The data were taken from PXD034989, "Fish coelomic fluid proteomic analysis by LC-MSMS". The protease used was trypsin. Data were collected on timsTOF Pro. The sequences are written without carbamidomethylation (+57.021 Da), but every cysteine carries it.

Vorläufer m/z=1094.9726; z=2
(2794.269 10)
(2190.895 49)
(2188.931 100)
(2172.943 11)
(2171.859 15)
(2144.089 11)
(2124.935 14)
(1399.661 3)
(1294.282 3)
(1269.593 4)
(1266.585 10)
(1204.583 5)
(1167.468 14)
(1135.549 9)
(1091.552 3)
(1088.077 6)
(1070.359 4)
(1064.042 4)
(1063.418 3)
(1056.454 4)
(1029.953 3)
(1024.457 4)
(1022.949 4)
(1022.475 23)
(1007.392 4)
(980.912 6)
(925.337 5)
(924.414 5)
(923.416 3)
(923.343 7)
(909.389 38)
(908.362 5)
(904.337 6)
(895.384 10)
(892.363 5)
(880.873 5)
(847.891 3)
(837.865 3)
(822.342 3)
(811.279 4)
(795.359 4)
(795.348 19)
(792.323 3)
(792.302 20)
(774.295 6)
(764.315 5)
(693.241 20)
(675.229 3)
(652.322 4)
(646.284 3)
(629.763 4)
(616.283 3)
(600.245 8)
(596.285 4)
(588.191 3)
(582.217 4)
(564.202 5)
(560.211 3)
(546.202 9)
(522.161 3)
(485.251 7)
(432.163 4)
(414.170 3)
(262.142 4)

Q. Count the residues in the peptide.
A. It has 17 residues.

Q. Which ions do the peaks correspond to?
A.
485.251,y3
795.348,y5
909.389,y6
1022.475,y7
1135.549,y8
1266.585,y9
923.416,y14++
980.912,y15++
546.202,b5
693.241,b6
792.302,b7
923.343,b8
1167.468,b10
892.363,y6-NH3
675.229,b6-H2O
774.295,b7-H2O
764.315,a7
2188.931,precursor

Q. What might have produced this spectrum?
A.
- DLDSDM[Oxidation]VMMLINYM[Oxidation]YFR (0.99)

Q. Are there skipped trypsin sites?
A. It has none.

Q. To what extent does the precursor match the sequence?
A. Theoretical m/z = 1094.9747, thus error = -1.9 ppm.